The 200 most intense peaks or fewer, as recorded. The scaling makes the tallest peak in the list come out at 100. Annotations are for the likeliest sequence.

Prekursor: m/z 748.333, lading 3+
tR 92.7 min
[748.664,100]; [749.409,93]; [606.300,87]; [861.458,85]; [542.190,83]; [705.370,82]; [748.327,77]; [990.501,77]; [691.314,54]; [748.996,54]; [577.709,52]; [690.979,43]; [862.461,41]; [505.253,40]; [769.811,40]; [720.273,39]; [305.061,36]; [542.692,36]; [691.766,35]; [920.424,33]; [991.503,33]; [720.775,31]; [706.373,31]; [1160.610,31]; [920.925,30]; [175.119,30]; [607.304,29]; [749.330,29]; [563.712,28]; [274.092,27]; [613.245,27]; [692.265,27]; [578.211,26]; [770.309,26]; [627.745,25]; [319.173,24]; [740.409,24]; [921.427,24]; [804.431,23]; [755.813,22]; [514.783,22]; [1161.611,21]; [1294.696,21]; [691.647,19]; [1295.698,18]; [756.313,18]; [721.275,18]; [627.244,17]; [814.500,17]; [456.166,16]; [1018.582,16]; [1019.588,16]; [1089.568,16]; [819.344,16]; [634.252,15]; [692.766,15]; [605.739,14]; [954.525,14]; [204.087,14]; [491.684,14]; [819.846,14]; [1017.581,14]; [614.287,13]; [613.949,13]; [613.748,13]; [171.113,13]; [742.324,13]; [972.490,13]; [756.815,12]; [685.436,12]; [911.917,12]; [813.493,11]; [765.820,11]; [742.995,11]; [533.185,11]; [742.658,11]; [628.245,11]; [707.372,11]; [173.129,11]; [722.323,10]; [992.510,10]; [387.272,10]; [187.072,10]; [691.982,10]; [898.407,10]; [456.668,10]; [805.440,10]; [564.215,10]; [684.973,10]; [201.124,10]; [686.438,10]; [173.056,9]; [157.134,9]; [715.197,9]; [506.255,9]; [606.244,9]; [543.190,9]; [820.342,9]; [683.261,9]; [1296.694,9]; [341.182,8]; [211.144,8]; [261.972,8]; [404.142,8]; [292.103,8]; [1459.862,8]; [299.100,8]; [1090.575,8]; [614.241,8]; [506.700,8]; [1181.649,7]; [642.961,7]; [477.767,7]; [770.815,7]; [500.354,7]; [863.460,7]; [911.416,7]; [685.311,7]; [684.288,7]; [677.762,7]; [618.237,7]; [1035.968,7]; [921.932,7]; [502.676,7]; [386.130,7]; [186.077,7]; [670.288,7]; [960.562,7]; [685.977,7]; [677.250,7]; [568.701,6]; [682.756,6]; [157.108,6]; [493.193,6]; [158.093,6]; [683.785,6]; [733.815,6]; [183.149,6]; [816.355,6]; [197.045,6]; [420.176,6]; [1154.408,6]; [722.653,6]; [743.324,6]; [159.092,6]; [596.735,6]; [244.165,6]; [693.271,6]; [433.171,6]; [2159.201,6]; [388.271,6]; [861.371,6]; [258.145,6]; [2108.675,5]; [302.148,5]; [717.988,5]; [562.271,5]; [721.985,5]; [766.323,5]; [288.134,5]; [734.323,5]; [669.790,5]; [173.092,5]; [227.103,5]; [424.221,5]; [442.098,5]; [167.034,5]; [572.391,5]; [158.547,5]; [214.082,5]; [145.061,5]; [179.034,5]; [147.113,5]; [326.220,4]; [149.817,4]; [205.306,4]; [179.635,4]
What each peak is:
| m/z | ion |
|---|---|
| 175.119 | y1 |
| 319.173 | y3 |
| 505.253 | y4 |
| 606.300 | y5 |
| 705.370 | y6 |
| 804.431 | y7 |
| 861.458 | y8 |
| 990.501 | y9 |
| 1089.568 | y10 |
| 1160.610 | y11 |
| 765.820 | y14(2+) |
| 920.424 | y17(2+) |
| 1035.968 | y20(2+) |
| 690.979 | y20(3+) |
| 173.056 | b2 |
| 404.142 | b5 |
| 1154.408 | b12 |
| 157.108 | y1-H2O |
| 158.093 | y1-NH3 |
| 302.148 | y3-NH3 |
| 972.490 | y9-H2O |
| 911.416 | y17-H2O(2+) |
| 911.917 | y17-NH3(2+) |
| 299.100 | b4-H2O |
| 386.130 | b5-H2O |
| 145.061 | a2 |
| 742.324 | precursor-H2O(3+) |
| 748.327 | precursor(3+) |
| 159.092 | Imm-W |
| 506.255 | y4 iso1 |
| 607.304 | y5 iso1 |
| 691.314 | y20(3+) iso1 |
| 691.647 | y20(3+) iso2 |
| 691.982 | y20(3+) iso3 |
| 706.373 | y6 iso1 |
| 707.372 | y6 iso2 |
| 742.658 | precursor-H2O(3+) iso1 |
| 742.995 | precursor-H2O(3+) iso2 |
| 743.324 | precursor-H2O(3+) iso3 |
| 748.664 | precursor(3+) iso1 |
| 748.996 | precursor(3+) iso2 |
| 749.330 | precursor(3+) iso3 |
| 766.323 | y14(2+) iso1 |
| 805.440 | y7 iso1 |
| 862.461 | y8 iso1 |
| 863.460 | y8 iso2 |
| 920.925 | y17(2+) iso1 |
| 921.427 | y17(2+) iso2 |
| 921.932 | y17(2+) iso3 |
| 991.503 | y9 iso1 |
| 992.510 | y9 iso2 |
| 1090.575 | y10 iso1 |
| 1161.611 | y11 iso1 |
Candidate: GDSGSPLVC[Carbamidomethyl]GDAVEGVVTWGSR, carrying a potassium ion in place of a proton (+37.956 Da) at an undetermined site [0.90]
Source protein: Complement factor D (Cfd, P03953)
Protein positions: 207-228
Protein's organism: Mus musculus
Observed mass: 2241.977 Da

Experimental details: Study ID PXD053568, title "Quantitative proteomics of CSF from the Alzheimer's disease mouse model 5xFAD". Sample source (organism): Mus musculus. The sample: material: cerebrospinal fluid. Proteolysis: trypsin. Mass spectrometer Q Exactive HF, fragmentation HCD.